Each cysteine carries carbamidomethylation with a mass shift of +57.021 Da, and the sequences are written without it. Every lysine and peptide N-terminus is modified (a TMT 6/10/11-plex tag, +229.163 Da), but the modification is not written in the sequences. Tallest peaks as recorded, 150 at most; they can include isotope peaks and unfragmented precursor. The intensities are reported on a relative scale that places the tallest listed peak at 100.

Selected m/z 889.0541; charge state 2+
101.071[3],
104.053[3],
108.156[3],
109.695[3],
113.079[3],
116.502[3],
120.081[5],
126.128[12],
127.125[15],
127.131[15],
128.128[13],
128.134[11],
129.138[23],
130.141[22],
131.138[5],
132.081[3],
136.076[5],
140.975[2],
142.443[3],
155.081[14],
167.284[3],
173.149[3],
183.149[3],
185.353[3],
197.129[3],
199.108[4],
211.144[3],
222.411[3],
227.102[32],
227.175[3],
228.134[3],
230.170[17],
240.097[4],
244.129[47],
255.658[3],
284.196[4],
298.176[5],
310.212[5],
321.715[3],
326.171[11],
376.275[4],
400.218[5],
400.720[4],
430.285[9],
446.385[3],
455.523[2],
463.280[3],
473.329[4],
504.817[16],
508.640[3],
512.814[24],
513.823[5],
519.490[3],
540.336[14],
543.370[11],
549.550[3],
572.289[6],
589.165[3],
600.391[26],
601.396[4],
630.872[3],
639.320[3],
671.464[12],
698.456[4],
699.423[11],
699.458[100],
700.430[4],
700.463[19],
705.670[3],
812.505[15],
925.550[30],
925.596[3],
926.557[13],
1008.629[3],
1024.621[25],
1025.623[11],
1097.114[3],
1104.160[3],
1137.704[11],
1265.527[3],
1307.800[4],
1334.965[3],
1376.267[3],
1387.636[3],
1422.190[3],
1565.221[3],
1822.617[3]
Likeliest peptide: TVLGVPEVLLGILPGA
Confidence: secure
PTMs: only the fixed ones | Molecular formula: C81[13C]4H146N17[15N]O22 | Mass error: -1.5 ppm | Specificity: one end was not made by the enzyme | Residues the ladder does not order: T1-V2, P6-E7, L10-G11, P14-A16
Marked peaks: 126.13 is reporter | 127.13 is reporter | 127.13 is reporter | 128.13 is reporter | 128.13 is reporter | 129.14 is reporter | 130.14 is reporter | 131.14 is reporter | 155.08 is internal PG | 183.15 is internal LP-CO | 197.13 is internal VP | 199.11 is internal PE-CO | 211.14 is internal LP | 227.10 is internal PE | 227.18 is internal LL | 230.17 is cleaved tag | 244.13 is y3 | 284.20 is internal LLG | 326.17 is internal VPE | 430.29 is b2 | 543.37 is b3 | 600.39 is b4 | 601.40 is b4 M+1 | 671.46 is a5 | 699.46 is b5 | 700.46 is b5 M+1 | 925.55 is b7 | 926.56 is b7 M+1 | 1024.62 is b8 | 1025.62 is b8 M+1 | 1137.70 is b9 | 1307.80 is b11

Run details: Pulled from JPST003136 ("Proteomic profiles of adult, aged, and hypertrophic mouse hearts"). This one is from Mus musculus. Sample details: strain: C57BL/6J; material: heart left ventricle. The peptides result from digestion with trypsin. Note that the data were acquired on Q Exactive with HCD fragmentation.